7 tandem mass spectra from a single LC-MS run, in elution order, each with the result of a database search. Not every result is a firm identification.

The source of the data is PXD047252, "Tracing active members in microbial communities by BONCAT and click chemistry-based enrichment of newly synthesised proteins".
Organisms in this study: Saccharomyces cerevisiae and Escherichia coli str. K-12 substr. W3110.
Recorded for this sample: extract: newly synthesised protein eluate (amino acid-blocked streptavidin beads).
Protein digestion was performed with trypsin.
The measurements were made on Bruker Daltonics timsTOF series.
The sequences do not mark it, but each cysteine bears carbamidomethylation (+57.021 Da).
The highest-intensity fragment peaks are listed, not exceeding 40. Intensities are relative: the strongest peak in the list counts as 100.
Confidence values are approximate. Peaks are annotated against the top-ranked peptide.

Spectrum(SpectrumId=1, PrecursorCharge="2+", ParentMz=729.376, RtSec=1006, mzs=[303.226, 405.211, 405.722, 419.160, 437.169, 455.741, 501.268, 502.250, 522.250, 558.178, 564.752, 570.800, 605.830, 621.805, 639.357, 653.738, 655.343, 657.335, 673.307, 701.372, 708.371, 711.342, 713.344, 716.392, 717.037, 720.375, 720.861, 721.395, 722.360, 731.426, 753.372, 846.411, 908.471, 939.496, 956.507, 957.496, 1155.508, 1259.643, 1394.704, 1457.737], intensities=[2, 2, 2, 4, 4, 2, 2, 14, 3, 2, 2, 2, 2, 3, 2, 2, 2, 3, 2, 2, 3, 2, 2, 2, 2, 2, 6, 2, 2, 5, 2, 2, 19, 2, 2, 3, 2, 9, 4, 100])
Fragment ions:
502.250 → y4
621.805 → y11-NH3 2+
716.392 → y6
720.375 → prec-H2O 2+
720.861 → prec-NH3 2+
939.496 → b9-NH3
956.507 → b9
1259.643 → y11
Assignment: TPKGETQLTPEEK
Probability: 0.45

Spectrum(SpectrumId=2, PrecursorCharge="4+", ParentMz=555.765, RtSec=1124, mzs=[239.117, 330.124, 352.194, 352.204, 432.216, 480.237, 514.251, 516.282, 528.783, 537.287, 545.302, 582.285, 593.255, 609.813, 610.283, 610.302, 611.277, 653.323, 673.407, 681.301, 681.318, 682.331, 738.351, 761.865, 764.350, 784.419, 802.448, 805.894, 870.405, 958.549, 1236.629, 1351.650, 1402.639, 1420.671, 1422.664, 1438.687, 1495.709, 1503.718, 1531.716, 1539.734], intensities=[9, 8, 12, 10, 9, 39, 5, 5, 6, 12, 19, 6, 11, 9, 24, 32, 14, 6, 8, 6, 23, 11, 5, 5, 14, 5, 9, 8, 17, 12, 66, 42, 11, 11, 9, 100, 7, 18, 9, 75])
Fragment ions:
239.117 → b2-H2O
352.194 → b3-H2O
432.216 → y3
480.237 → y11 3+
528.783 → y8-NH3 2+
537.287 → y8 2+
545.302 → y4
582.285 → a5
593.255 → b5-NH3
609.813 → y9-H2O 2+
610.283 → b5
610.302 → y9-NH3 2+
653.323 → a6
673.407 → y5
681.318 → b6
761.865 → y12-NH3 2+
764.350 → b7-H2O
784.419 → y6-H2O
802.448 → y6
805.894 → y13 2+
870.405 → y14 2+
958.549 → y7
1236.629 → y9
1351.650 → y10
1420.671 → y11-H2O
1438.687 → y11
1539.734 → y12
Assignment: QQIE(-h2o)EATSDYDREKLQER
Probability: 0.80
Alternatives: QQIEE(-h2o)ATSDYDREKLQER (0.05)
Positional isomers that this scan does not fully resolve.
Source protein: Chaperonin GroEL (groEL, P0A6F7); Residues: 351-368

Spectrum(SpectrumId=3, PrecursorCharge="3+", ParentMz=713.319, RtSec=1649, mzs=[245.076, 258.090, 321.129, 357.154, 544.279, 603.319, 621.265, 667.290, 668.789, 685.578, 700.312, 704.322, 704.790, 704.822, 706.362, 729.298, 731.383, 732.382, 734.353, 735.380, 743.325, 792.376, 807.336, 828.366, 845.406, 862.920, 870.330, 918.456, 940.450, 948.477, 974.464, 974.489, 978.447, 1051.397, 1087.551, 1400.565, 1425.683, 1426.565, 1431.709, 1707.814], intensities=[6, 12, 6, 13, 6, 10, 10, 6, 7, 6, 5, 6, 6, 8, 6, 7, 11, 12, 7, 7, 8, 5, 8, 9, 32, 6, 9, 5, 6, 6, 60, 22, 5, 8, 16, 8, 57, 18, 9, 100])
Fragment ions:
245.076 → b2
258.090 → int(PC)
544.279 → y11 2+
603.319 → y5
621.265 → int(PCVTY)
731.383 → y7
734.353 → int(PCVTYI)
845.406 → y16-H2O 2+
870.330 → b8-H2O
974.464 → y10
1051.397 → b9
1087.551 → y11
1707.814 → y16
Assignment: EDGEPCVTYIGADGAGHYVK
Probability: 0.90
Chemical formula: C92H136N24O33S; Intensity explained: 52%; Source protein: 6-phosphogluconate dehydrogenase, decarboxylating (gnd, P00350); Residues: 164-183; Specificity: one end was not made by the enzyme

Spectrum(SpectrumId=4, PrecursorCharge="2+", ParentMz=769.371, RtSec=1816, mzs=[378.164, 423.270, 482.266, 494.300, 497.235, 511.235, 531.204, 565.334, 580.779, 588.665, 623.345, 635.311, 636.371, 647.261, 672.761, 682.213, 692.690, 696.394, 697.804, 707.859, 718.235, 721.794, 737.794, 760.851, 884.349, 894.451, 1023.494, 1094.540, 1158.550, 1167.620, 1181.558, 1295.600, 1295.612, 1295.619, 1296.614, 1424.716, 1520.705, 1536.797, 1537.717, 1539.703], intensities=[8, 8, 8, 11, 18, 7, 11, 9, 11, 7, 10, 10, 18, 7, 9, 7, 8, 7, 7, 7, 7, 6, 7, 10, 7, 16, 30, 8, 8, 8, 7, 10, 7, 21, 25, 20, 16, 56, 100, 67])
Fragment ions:
494.300 → y4
497.235 → b6-H2O
565.334 → y5
636.371 → y6
760.851 → prec-NH3 2+
884.349 → b9-H2O
894.451 → y8
1023.494 → y9
1094.540 → y10
1181.558 → y11
1295.612 → y13
Assignment: EIGGSAEEEAAAYIK
Probability: 0.99
Chemical formula: C66H104N16O26; Intensity explained: 23%; Source protein: Succinate--CoA ligase [ADP-forming] subunit alpha (sucD, P0AGF1); Residues: 209-223; Specificity: one end was not made by the enzyme

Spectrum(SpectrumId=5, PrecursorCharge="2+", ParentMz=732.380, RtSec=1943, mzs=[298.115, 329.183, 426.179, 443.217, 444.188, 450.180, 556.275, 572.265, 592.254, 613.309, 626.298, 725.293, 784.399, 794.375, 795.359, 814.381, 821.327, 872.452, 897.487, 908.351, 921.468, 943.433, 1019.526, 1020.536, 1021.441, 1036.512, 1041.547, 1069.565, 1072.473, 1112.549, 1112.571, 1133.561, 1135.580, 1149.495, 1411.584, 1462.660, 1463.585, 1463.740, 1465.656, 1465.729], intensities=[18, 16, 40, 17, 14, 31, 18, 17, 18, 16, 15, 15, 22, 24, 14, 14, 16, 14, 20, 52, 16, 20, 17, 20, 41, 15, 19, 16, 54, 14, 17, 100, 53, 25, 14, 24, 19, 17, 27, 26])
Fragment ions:
329.183 → b3
1020.536 → y10-H2O
1041.547 → b10
1112.571 → b11
1135.580 → y11
Assignment: TVQPLMKDGAALGY
Probability: 0.60

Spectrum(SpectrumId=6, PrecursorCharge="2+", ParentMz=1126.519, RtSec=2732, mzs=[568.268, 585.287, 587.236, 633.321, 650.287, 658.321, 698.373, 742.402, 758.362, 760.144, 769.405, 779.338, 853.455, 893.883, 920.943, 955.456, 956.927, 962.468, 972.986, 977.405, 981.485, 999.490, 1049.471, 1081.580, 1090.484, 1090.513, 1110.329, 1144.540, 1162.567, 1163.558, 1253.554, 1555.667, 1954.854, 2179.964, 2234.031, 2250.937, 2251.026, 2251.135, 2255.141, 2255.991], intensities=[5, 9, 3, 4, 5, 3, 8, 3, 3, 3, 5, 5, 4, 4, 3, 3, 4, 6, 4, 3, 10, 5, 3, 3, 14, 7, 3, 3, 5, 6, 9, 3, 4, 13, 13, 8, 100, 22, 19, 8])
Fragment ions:
568.268 → b5-NH3
585.287 → b5
650.287 → y5
698.373 → b6
769.405 → b7
779.338 → y6
962.468 → b17 2+
981.485 → b9-H2O
999.490 → b9
1090.484 → y9
1144.540 → b10-H2O
1162.567 → b10
1253.554 → y10
Assignment: EIVNEIATEYPDVELAHM(ox)Y
Probability: 0.90
Chemical formula: C100H150N22O35S; Intensity explained: 25%; Source protein: 3-isopropylmalate dehydrogenase (leuB, P30125); Residues: 207-225; Specificity: one end was not made by the enzyme

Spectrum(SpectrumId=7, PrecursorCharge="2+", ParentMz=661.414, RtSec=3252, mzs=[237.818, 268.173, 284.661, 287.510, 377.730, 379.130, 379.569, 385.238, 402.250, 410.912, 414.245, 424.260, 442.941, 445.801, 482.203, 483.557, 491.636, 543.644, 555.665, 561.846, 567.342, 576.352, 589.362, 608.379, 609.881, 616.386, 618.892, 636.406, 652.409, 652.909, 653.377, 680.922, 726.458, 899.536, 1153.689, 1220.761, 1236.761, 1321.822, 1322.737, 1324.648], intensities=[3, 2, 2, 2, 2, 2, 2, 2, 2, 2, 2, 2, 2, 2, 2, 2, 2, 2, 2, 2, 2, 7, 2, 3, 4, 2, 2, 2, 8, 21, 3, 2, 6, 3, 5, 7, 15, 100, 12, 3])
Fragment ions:
424.260 → b4
652.409 → prec-H2O 2+
652.909 → prec-NH3 2+
1321.822 → prec
Assignment: NLPVLLALIGIW
Probability: 0.35